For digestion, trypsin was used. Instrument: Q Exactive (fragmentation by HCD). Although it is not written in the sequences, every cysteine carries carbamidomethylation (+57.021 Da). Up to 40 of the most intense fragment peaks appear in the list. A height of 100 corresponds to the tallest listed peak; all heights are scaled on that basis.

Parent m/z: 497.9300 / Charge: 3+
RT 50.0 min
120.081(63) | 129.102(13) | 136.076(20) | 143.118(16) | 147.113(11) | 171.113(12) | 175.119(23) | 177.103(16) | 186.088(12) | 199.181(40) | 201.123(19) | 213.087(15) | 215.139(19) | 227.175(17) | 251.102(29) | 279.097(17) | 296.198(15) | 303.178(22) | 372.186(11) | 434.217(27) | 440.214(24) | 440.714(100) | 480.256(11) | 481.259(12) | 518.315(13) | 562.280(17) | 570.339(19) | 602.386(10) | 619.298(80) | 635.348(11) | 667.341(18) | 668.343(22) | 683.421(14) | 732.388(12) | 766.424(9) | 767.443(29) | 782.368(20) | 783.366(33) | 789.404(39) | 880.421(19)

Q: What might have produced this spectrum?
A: ASNVAFIGIGQMGAR, probability 99%

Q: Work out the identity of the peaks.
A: 120.081 (F immonium), 175.119 (y1+), 303.178 (y3+), 372.186 (b4+), 434.217 (y4+), 562.280 (y5+), 619.298 (y6+), 732.388 (y7+), 789.404 (y8+)

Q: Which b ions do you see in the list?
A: b4.